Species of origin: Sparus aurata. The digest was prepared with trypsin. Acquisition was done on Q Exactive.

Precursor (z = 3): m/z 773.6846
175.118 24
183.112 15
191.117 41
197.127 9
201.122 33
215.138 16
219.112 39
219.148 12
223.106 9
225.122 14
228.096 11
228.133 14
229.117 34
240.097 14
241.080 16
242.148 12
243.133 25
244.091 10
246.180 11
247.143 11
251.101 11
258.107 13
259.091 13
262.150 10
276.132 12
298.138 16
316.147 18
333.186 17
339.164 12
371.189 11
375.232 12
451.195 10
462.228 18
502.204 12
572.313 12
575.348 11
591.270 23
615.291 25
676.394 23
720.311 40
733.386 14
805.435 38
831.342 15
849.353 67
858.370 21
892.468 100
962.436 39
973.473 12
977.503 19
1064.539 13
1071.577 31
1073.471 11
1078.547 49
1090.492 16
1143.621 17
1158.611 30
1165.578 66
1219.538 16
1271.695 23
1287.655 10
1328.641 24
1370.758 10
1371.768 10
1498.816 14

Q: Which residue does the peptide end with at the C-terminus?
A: Residue: arginine (R).

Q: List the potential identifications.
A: MQQNIQDLEEQLEEEESAR - near certain, 99%

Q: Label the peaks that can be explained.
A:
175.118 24 y1
183.112 15 n/a
191.117 41 n/a
197.127 9 n/a
201.122 33 n/a
215.138 16 n/a
219.112 39 n/a
219.148 12 n/a
223.106 9 y4-NH3^2
225.122 14 n/a
228.096 11 n/a
228.133 14 n/a
229.117 34 n/a
240.097 14 n/a
241.080 16 n/a
242.148 12 n/a
243.133 25 n/a
244.091 10 n/a
246.180 11 n/a
247.143 11 n/a
251.101 11 n/a
258.107 13 n/a
259.091 13 n/a
262.150 10 n/a
276.132 12 n/a
298.138 16 n/a
316.147 18 n/a
333.186 17 y3
339.164 12 n/a
371.189 11 int EQL
375.232 12 n/a
451.195 10 n/a
462.228 18 y4
502.204 12 b4
572.313 12 n/a
575.348 11 n/a
591.270 23 y5
615.291 25 b5
676.394 23 n/a
720.311 40 y6
733.386 14 n/a
805.435 38 n/a
831.342 15 y7-H2O
849.353 67 y7
858.370 21 b7
892.468 100 n/a
962.436 39 y8
973.473 12 n/a
977.503 19 n/a
1064.539 13 n/a
1071.577 31 n/a
1073.471 11 y9-NH3
1078.547 49 n/a
1090.492 16 y9
1143.621 17 n/a
1158.611 30 n/a
1165.578 66 n/a
1219.538 16 y10
1271.695 23 n/a
1287.655 10 n/a
1328.641 24 n/a
1370.758 10 n/a
1371.768 10 n/a
1498.816 14 n/a
Further peaks fit a co-eluting peptide: LDSASAFQGAVISPHYDSLLVK (3+, m/z 773.41): 229.117 is b2, 246.180 is y2, 316.147 is b3, 1071.577 is y9, 1158.611 is y10, 1271.695 is y11, 1370.758 is y12, 1498.816 is y14